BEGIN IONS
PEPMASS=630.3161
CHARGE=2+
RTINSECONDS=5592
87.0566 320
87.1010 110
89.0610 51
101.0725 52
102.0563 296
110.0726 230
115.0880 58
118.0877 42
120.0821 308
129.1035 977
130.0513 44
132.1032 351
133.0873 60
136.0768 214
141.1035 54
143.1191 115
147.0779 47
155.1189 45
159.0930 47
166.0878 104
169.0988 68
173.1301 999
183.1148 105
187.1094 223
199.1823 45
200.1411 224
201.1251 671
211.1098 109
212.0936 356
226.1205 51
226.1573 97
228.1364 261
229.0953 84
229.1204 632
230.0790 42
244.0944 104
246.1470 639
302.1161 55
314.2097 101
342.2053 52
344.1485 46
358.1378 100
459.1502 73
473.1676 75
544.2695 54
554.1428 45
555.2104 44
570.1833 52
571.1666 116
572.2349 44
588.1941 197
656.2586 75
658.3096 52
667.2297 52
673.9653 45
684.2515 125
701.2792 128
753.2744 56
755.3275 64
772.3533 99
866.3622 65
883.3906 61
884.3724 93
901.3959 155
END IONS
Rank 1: SLIDDNNEINL
Reliability: 0.99
Lower-ranked matches: none
Monoisotopic mass: 1258.6041 Da | Precursor error: +10.7 ppm | Bonds covered: 8 of 10 | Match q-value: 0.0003 | Source protein: Serine/threonine-protein kinase 33 (STK33, Q9BYT3) | Protein positions: 249-259 | Observed mass: 1258.618 Da | Order taken from the database: S1-L2
Fragment ions: [(132.1032, "y1"), (246.1470, "y2"), (201.1251, "b2"), (314.2097, "b3"), (544.2695, "b5"), (658.3096, "b6"), (772.3533, "b7"), (901.3959, "b8"), (228.1364, "y2-H2O"), (229.1204, "y2-NH3"), (342.2053, "y3-NH3"), (183.1148, "b2-H2O"), (755.3275, "b7-NH3"), (883.3906, "b8-H2O"), (884.3724, "b8-NH3"), (173.1301, "a2"), (344.1485, "int(IDD)"), (358.1378, "int(NNE)"), (459.1502, "int(DDNN)"), (473.1676, "int(DNNE)"), (87.0566, "Imm-N"), (102.0563, "Imm-E")]

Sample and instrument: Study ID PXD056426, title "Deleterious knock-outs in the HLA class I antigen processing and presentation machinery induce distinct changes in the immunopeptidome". Species: Homo sapiens. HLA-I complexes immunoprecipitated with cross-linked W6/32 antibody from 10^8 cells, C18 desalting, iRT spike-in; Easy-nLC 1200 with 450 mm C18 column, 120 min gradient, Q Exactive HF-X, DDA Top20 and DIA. The sample: strain: HAP1; material: cultured cells; extract: HLA class I immunopeptides (W6/32 immunoprecipitation). The experiment did not involve protease digestion of the sample. Note that fragmentation was by HCD.